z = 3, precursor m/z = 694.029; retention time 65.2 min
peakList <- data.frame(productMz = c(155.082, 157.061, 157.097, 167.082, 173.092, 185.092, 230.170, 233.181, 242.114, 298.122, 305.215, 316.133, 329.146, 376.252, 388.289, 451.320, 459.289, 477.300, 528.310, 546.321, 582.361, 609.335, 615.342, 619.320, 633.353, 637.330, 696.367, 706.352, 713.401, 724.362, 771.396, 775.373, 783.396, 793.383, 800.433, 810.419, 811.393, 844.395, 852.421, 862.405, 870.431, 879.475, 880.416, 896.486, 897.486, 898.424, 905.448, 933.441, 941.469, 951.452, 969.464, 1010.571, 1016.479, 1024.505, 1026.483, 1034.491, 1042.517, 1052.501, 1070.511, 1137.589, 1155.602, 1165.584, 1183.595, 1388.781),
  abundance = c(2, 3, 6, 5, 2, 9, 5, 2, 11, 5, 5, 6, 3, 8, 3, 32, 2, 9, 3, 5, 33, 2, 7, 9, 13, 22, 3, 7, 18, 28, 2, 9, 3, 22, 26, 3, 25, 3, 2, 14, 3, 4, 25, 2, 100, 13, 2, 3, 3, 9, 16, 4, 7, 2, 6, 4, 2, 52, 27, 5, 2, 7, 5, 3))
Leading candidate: (tmtpro)-ATC(cam)SSSATLPSMMK(tmtpro)
Confidence in the match: 99%
PTMs: a TMTpro tag on the N-terminus, carbamidomethylation on C3 and a TMTpro tag on K14
Calculated mass: 2079.0660 Da
Explained intensity: 82%
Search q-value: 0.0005
Protein match: Amino acid transporter (Slc1a4, A6JQ21)
Residues: 338-351
Measured neutral mass: 2079.065 Da
Cleavage: one end was not made by the enzyme
Order not fixed by the main ion series: none
Matched peaks:
155.082	int AT-H2O
157.097	int PS-CO
167.082	int PS-H2O
173.092	int AT
185.092	int PS
298.122	int PSM-H2O
305.215	intact tag
316.133	int PSM
376.252	b1
451.320	y1
459.289	b2-H2O
477.300	b2
582.361	y2
609.335	a3
619.320	b3-H2O
637.330	b3
696.367	a4
706.352	b4-H2O
713.401	y3
724.362	b4
783.396	a5
793.383	b5-H2O
800.433	y4
811.393	b5
870.431	a6
879.475	y5-H2O
880.416	b6-H2O
897.486	y5
898.424	b6
941.469	a7
951.452	b7-H2O
969.464	b7
1010.571	y6
1042.517	a8
1052.501	b8-H2O
1070.511	b8
1155.602	a9
1165.584	b9-H2O
1183.595	b9

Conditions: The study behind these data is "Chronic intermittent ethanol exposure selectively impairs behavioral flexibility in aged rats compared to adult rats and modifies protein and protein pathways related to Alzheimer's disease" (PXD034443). Species: Rattus norvegicus. Protease for the digest: trypsin. Instrument for these spectra: Q Exactive HF.